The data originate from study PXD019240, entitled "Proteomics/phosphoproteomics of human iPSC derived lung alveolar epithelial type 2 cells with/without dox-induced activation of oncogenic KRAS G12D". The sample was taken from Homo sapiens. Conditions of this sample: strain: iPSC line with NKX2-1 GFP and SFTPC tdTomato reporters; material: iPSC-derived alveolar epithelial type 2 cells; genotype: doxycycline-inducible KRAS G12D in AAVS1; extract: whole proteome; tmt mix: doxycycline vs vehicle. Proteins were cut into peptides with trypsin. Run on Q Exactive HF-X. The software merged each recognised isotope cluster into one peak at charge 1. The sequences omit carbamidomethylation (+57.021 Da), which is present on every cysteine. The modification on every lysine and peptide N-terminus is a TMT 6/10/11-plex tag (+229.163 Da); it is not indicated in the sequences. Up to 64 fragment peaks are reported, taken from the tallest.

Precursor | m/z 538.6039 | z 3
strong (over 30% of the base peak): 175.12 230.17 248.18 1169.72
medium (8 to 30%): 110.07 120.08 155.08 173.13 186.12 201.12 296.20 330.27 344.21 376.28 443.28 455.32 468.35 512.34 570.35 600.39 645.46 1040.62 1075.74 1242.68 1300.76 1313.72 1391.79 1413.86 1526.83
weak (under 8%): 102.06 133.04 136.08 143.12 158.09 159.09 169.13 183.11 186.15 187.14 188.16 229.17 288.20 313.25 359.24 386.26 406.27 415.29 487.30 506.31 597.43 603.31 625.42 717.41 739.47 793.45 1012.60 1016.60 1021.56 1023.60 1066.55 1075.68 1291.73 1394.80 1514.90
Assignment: NVCTEAGM[Oxidation]FAIR
Conf.: high, 90%
Could also be: none in contention
Elemental formula: C65[13C]4H113N18[15N]O21S2
Error: -0.4 ppm
Bond coverage: 7 of 11
Precursor neutral mass: 1612.790 Da
Order not fixed by the main ion series: T4-M8
Assigned peaks: 230.17 whole tag, 175.12 y(1), 120.08 Imm-F, 344.21 b(1), 443.28 b(2), 288.20 y(2), 717.41 y(7)-CH4SO, 102.06 Imm-E, 158.09 y(1)-NH3, 506.31 y(4), 603.31 b(3), 359.24 y(3), 133.04 Imm-C(cam), 415.29 a(2)